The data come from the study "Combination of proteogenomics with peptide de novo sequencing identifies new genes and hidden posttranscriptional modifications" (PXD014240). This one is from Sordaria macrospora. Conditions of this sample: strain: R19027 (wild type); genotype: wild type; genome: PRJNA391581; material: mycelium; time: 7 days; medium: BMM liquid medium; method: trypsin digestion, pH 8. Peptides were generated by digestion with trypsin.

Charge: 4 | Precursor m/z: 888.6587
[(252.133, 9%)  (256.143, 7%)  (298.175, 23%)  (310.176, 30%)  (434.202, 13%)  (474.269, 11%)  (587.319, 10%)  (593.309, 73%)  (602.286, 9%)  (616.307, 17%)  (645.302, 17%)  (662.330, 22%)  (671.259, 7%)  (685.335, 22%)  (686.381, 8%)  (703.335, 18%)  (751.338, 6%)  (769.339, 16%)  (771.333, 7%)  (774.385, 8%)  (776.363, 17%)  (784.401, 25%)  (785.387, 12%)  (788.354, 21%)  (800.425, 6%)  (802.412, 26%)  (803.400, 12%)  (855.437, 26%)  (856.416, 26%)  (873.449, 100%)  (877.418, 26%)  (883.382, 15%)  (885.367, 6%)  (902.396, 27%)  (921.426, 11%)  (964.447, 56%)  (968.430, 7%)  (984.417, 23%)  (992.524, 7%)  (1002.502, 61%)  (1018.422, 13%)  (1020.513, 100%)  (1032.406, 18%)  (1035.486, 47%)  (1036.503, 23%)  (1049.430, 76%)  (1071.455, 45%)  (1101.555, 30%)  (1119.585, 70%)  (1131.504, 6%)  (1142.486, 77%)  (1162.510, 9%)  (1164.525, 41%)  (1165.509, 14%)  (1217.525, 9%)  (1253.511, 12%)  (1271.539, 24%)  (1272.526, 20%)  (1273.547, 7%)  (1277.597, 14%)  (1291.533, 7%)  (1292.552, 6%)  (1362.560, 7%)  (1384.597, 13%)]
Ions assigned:
m/z 873.449: b9
m/z 1020.513: b10
m/z 1142.486: y9
m/z 1119.585: b11
m/z 1002.502: b10-H2O
m/z 1071.455: y8
m/z 1101.555: b11-H2O
m/z 310.176: y2
m/z 802.412: b8
m/z 856.416: b9-NH3
m/z 855.437: b9-H2O
m/z 784.401: b8-H2O
m/z 1271.539: y10
m/z 298.175: int(PIS)
m/z 984.417: y7
m/z 685.335: b7-H2O
m/z 703.335: b7
m/z 616.307: int(PISGFN)
m/z 769.339: y5
m/z 883.382: y6
m/z 434.202: b4
m/z 1384.597: y11
m/z 785.387: b8-NH3
m/z 1253.511: y10-H2O
m/z 587.319: int(PATVAF)
m/z 602.286: b6
m/z 992.524: a10
Ranking:
1. VGYNPATVAFVPISGFNGDNM[+15.9949]LEASTNC[+57.0215]PW[+15.9949]YK | 35%
Observed mass: 3550.606 Da